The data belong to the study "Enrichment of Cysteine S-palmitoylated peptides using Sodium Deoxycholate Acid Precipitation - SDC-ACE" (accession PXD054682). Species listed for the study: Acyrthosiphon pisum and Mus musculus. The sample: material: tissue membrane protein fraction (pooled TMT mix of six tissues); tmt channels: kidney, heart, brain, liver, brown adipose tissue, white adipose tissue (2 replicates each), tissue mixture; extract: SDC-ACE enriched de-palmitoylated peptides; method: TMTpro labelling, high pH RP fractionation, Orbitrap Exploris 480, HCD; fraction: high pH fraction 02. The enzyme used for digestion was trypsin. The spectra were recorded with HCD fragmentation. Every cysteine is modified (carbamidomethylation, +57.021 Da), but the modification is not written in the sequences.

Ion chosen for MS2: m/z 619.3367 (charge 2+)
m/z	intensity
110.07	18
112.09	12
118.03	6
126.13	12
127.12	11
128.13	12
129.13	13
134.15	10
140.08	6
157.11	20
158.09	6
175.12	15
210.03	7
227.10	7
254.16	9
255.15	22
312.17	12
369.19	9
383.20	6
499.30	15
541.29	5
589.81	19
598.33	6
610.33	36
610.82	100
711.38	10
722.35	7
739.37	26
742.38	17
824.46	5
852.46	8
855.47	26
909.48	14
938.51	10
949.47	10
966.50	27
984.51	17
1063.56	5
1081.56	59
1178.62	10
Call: RPEIGGELGGPR, 99%
Modifications: none | Formula: C52H88N18O17 | Calculated mass: 1236.6575 Da | Precursor mass error: +1.1 ppm | Bond coverage: 10 of 11 | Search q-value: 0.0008 | Protein match: Sodium/calcium exchanger 1 (Slc8a1, P70414) | Residues: 927-938 | Order not fixed by the main ion series: none
Peaks accounted for: {"y1": 175.12, "y5": 499.30, "y8": 742.38, "y9": 855.47, "y10": 984.51, "y11": 1081.56, "y11++": 541.29, "b2": 254.16, "b3": 383.20, "b6": 610.33, "b7": 739.37, "b8": 852.46, "b9": 909.48, "b10": 966.50, "b11": 1063.56, "y1-H2O": 157.11, "y1-NH3": 158.09, "y2-NH3": 255.15, "y3-NH3": 312.17, "y4-NH3": 369.19, "b7-NH3": 722.35, "b10-NH3": 949.47, "a7": 711.38, "a8": 824.46, "a10": 938.51, "precursor-NH3++": 610.82, "int PE": 227.10, "imm R-NH3": 112.09}